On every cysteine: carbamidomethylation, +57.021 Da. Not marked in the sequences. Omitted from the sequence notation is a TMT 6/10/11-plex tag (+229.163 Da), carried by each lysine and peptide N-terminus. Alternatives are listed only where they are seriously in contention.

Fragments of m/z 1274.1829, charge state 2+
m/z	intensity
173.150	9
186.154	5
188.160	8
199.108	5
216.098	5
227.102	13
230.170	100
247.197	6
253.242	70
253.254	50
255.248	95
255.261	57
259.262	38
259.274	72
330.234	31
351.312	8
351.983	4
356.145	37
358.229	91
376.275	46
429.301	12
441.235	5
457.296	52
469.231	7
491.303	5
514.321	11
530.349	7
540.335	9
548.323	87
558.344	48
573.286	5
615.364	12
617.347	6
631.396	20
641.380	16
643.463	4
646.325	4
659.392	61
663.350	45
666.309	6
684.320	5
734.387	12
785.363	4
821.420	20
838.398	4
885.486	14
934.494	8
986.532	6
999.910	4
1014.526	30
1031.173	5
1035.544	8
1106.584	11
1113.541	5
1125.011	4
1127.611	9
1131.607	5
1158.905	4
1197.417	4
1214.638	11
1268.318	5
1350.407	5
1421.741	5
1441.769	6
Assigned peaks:
376.275 y1 +K
491.303 y2 +D
548.323 y3 +G
663.350 y4 +N(deam)
734.387 y5 +A
821.420 y6 +S
934.494 y7 +I
1035.544 y8 +T
1106.584 y9 +A
358.229 b1 +Q
457.296 b2 +V
558.344 b3 +T
659.392 b4 +T
885.486 b6 +PE
1014.526 b7 +E
1127.611 b8 +I
1214.638 b9 +S
1441.769 b11 +QV
646.325 y4-NH3
540.335 b3-H2O
641.380 b4-H2O
330.234 a1
429.301 a2
530.349 a3
631.396 a4
986.532 a7
199.108 int(TP)
216.098 int(SQ)
227.102 int(PE)
356.145 int(PEE)
469.231 int(PEEI)
684.320 int(PEEISQ)
230.170 cleaved tag
Peptide call: QVTTPEEISQVATISAN(deam)GDK, firm
Modified residues: deamidation on N17
Chemical formula: C103[13C]8H185N25[15N]2O40
Intensity explained: 62%
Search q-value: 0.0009
Species: Mytilus galloprovincialis

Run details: Organism(s): Mytilus galloprovincialis. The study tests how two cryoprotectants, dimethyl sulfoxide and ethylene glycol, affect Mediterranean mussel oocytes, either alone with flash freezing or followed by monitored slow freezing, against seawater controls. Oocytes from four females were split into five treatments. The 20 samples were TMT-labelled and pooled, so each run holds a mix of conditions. Sample conditions: material: oocytes; multiplexed conditions: seawater control, DMSO 1.5 M, ethylene glycol 1.5 M, each cryoprotectant with flash freezing or monitored slow freezing; fraction: 3. Digestion protease: trypsin. Data acquired on LTQ Orbitrap Elite.